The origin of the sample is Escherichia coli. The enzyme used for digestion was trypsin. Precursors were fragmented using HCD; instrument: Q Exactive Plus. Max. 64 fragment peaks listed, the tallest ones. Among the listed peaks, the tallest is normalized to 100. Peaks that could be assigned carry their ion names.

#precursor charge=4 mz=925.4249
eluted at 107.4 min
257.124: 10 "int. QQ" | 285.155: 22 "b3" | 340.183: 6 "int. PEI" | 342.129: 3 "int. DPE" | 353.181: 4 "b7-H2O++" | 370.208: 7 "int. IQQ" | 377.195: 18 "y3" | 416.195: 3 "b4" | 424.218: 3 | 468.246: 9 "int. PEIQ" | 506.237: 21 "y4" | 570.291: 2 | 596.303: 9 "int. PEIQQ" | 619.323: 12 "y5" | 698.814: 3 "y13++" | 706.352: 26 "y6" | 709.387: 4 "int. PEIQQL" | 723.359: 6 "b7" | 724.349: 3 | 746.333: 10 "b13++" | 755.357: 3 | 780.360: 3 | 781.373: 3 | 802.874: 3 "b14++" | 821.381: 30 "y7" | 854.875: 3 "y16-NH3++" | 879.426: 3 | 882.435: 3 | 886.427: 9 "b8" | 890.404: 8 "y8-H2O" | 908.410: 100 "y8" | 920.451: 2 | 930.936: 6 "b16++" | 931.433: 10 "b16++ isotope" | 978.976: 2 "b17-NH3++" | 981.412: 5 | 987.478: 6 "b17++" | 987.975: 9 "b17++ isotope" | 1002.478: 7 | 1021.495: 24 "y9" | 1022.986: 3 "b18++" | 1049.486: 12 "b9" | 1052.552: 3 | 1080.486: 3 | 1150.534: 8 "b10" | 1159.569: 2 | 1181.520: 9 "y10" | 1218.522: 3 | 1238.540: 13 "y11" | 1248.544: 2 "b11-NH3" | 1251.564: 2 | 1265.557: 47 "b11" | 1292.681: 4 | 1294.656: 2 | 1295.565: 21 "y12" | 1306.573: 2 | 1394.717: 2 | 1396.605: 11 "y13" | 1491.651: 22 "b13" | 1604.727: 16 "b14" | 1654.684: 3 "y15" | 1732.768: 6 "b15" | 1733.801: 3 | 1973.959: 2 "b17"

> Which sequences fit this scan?
NAVMVAHYYTDPEIQQLAEETGGC[Carbamidomethyl]ISDSLEMAR
P(correct): 99%

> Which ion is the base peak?
m/z 908.410: y8, the last 8 residues (SDSLEMAR), charge 1+.

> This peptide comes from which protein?
Quinolinate synthase (nadA, Q8X963), residues 41 to 73.

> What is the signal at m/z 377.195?
That peak, m/z 377.195, is y3: the last 3 residues (MAR), charge 1+.